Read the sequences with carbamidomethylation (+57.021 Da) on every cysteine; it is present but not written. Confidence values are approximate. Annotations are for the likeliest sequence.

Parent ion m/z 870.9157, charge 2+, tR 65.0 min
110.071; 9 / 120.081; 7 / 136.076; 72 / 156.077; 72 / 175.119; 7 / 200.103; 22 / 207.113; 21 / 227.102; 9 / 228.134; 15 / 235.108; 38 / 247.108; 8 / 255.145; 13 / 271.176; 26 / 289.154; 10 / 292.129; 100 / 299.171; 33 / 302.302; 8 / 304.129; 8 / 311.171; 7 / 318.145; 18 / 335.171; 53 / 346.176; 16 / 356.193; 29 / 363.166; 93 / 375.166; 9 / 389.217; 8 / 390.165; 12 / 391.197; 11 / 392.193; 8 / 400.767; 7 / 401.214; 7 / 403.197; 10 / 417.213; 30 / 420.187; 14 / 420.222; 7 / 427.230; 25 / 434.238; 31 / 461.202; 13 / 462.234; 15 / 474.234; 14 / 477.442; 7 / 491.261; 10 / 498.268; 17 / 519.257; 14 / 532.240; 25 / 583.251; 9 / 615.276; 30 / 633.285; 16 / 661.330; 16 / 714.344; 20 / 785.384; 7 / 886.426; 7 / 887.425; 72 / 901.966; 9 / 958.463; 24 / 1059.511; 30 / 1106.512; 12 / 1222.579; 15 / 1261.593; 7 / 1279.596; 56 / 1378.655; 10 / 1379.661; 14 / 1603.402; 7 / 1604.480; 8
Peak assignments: y1+ 156.077 | y2+ 255.145 | y3+ 356.193 | y4+ 427.230 | y5+ 498.268 | y6+ 661.330 | y8+ 887.425 | y9+ 958.463 | y10+ 1059.511 | y11+ 1222.579 | y12+ 1279.596 | y13+ 1378.655 | b2+ 235.108 | b3+ 292.129 | b4+ 363.166 | b5+ 462.234 | b6+ 519.257 | y12-H2O+ 1261.593 | a2+ 207.113 | a4+ 335.171 | a5+ 434.238 | a6+ 491.261 | AGA internal 200.103 | PE internal 227.102 | GAV internal 228.134 | AGAV internal 299.171 | PEY internal 390.165 | AVGY internal 391.197 | APEY internal 461.202 | PEYAA internal 532.240 | PEYAAT internal 633.285 | Imm-H 110.071 | Imm-Y 136.076 | y13+ isotope 1379.661
Hits:
1. YAGAVGYTAPEYAATVH [confident, 99%]
Calculated mass: 1739.8155 Da | Precursor mass error: +0.8 ppm | Intensity explained: 75% | Cleavages seen: 14 of 16 | Protein match: Voltage-dependent ion-selective channel (A0A0F7SW09) | Location: 168-184 | Species: Phaffia rhodozyma | Precursor neutral mass: 1739.817 Da | Specificity: one end was not made by the enzyme

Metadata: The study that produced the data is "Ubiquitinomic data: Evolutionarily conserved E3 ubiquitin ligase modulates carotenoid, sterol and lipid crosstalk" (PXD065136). This sample is of Phaffia rhodozyma origin. Sample details: strain: CBS 6938; material: cells; time: 12 h culture; extract: K-ε-GG ubiquitin remnant peptide enrichment. Digested with trypsin. Acquisition details: instrument Q Exactive HF-X, fragmentation HCD.